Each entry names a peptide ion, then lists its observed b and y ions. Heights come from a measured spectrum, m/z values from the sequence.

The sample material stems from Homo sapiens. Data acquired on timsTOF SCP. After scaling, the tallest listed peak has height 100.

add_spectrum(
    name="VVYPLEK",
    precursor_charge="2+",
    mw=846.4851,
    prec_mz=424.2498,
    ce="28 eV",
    peaks=[(276.155,62,"y2"),(389.239,65,"y3"),(486.292,100,"y4"),(649.356,85,"y5"),(748.424,85,"y6")]
)

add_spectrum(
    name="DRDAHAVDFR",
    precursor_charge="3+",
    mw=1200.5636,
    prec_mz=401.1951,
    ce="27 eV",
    peaks=[(272.135,19,"b2"),(298.133,50,"b5²⁺"),(322.187,96,"y2"),(333.651,48,"b6²⁺"),(383.186,40,"b7²⁺"),(387.162,63,"b3"),(437.214,77,"y3"),(440.699,30,"b8²⁺"),(458.199,53,"b4"),(536.283,100,"y4"),(595.258,48,"b5"),(607.320,64,"y5"),(666.295,19,"b6"),(744.379,20,"y6"),(815.416,4,"y7"),(880.391,16,"b8")]
)

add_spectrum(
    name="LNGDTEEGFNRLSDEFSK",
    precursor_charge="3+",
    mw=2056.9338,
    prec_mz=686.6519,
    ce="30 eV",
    peaks=[(234.145,66,"y2"),(285.156,68,"b3"),(381.213,74,"y3"),(400.183,100,"b4"),(491.254,97,"y8²⁺"),(501.230,18,"b5"),(625.283,63,"y5"),(650.320,94,"y11²⁺"),(712.315,62,"y6"),(714.841,69,"y12²⁺"),(779.363,85,"y13²⁺"),(829.886,43,"y14²⁺"),(887.400,87,"y15²⁺"),(915.911,85,"y16²⁺"),(972.932,53,"y17²⁺")]
)